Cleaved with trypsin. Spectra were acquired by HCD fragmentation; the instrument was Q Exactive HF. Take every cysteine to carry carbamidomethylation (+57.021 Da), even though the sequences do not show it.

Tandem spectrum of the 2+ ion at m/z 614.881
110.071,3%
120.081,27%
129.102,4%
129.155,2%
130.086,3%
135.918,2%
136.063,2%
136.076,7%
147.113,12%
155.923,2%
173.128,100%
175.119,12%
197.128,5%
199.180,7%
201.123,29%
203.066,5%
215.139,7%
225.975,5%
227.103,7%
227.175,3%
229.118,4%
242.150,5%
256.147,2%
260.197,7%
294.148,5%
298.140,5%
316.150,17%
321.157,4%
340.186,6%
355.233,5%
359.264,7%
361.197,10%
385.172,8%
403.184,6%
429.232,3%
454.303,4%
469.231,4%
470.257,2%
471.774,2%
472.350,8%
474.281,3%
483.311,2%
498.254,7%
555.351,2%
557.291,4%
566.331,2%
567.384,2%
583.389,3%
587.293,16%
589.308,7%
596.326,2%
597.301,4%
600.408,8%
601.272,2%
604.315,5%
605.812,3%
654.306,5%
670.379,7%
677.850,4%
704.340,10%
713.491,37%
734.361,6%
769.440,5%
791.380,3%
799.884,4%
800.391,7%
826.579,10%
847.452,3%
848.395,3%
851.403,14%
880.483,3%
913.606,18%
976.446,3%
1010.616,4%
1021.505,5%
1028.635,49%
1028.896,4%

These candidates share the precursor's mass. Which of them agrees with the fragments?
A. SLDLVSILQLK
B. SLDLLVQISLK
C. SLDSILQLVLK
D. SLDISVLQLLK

Candidate C.

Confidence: very high, 99%
Peak assignments:
y1-18 129.102
y1-17 130.086
y1 147.113
a2 173.128
internal-IL-28 199.180
b2 201.123
internal-DS 203.066
internal-IL 227.175
internal-LD 229.118
internal-LQ 242.150
y2 260.197
b3-18 298.140
b3 316.150
internal-ILQ 355.233
y3 359.264
b4-18 385.172
b4 403.184
internal-LDSI 429.232
internal-LQLV 454.303
y4 472.350
b5-18 498.254
y5 600.408
y6 713.491
y7 826.579
y8 913.606
y9-18 1010.616
y9 1028.635